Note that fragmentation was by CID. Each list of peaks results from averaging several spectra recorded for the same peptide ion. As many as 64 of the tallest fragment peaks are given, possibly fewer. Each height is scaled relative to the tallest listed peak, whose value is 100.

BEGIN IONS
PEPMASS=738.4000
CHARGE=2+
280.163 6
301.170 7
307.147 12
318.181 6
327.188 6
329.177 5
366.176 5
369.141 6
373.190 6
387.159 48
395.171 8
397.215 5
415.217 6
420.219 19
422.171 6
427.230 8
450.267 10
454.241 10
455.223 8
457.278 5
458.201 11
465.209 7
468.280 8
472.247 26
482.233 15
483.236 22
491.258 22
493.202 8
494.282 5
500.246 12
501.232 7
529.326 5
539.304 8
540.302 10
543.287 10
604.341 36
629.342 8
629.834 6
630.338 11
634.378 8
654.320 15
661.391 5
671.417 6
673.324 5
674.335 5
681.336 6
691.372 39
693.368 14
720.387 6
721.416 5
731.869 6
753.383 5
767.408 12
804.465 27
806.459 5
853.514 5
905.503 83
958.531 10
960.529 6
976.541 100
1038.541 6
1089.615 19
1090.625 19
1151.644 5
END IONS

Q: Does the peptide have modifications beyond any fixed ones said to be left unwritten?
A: Yes, the peptide carries carbamidomethylation on C12.

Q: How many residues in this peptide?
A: It has 13 residues.

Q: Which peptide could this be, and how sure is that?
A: EAWLATISLAIC[+57.0215]K
Chance of being right: 99%

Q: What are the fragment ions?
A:
976.541 → y9+
905.503 → y8+
387.159 → b3+
691.372 → y6+
604.341 → y5+
804.465 → y7+
472.247 → a4+
491.258 → y4+
1090.625 → y10+ 13C
420.219 → y3+
1089.615 → y10+
654.320 → b6-H2O+
482.233 → b4-H2O+
500.246 → b4+
307.147 → y2+
767.408 → b7-H2O+
958.531 → y9-H2O+
629.342 → y11-H2O++
629.834 → y11-NH3++
1038.541 → b10-H2O+
674.335 → y6-NH3+
1151.644 → b11-H2O+

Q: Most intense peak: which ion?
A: At m/z 976.541 the ion is y9+, which denotes the last 9 residues (ATISLAICK), charge 1+.